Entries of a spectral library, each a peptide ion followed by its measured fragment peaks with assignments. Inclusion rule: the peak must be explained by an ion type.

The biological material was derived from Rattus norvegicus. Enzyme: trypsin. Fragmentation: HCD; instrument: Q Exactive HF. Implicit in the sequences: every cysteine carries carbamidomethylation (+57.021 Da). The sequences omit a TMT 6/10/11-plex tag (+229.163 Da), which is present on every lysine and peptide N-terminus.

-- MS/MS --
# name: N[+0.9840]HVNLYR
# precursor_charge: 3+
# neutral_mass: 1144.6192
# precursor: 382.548
|m/z|int|Annotation|
|---:|---:|---:|
|110.072|66|H immonium|
|112.087|22|R-NH3 immonium|
|136.076|24|Y immonium|
|158.093|19|y1-NH3|
|175.119|70|y1|
|214.119|6|int(VN)|
|230.171|42|tag ion|
|241.632|30|b2++|
|321.155|11|y2-NH3|
|338.183|18|y2|
|345.197|62|b1|
|348.185|8|b4++|
|451.266|25|y3|
|454.262|33|a2|
|482.257|100|b2|
|548.281|18|y4-NH3|
|565.310|69|y4|
|664.383|12|y5|
Certainty: 98%

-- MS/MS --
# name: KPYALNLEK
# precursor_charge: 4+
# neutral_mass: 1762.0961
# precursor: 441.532
|m/z|int|Annotation|
|---:|---:|---:|
|102.055|5|E immonium|
|136.076|21|Y immonium|
|230.171|27|tag ion|
|244.159|4|y2-H2O++|
|294.218|4|b1++|
|376.276|100|y1|
|424.277|18|b3++|
|459.795|63|b4++|
|487.309|12|y2-H2O|
|505.319|32|y2|
|516.340|27|b5++|
|564.348|24|b6-H2O++|
|573.359|39|b6++|
|618.404|9|y3|
Certainty: 99%

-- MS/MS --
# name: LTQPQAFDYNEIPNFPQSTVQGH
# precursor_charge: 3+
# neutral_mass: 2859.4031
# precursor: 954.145
|m/z|int|Annotation|
|---:|---:|---:|
|110.072|6|H immonium|
|120.081|15|F immonium|
|136.076|32|Y immonium|
|156.077|15|y1|
|212.103|43|y4-NH3++|
|213.098|18|y2|
|226.082|9|int(NE-H2O)|
|226.118|19|int(QP)|
|230.171|5|tag ion|
|244.093|24|int(NE)|
|263.103|5|int(FD)|
|278.114|11|int(YN)|
|313.151|5|int(PQS)|
|324.130|6|y3-NH3|
|334.141|7|int(AFD)|
|341.158|15|y3|
|343.255|7|b1|
|357.177|5|int(NEI)|
|359.172|27|int(PNF)|
|393.141|7|int(DYN)|
|407.156|13|int(YNE)|
|427.214|7|y8++|
|440.227|7|y4|
|444.305|9|b2|
|522.184|12|int(DYNE)|
|541.278|8|y5|
|544.365|6|a3|
|554.352|5|b3-H2O|
|559.252|15|int(PQAFD)|
|572.362|89|b3|
|584.284|5|int(PNFPQ)|
|606.296|22|y11++|
|628.307|17|y6|
|641.331|6|int(PQSTVQ)|
|739.338|5|y7-NH3|
|797.474|36|b5|
|835.404|6|y8-H2O|
|836.384|8|y8-NH3|
|853.418|75|y8|
|868.511|48|b6|
|1000.488|18|y9|
|1015.580|31|b7|
|1130.606|45|b8|
|1194.563|10|y11-NH3|
|1211.583|100|y11|
|1293.668|15|b9|
|1324.674|5|y12|
|1536.761|22|b11|
|1649.839|14|b12|
Certainty: 99%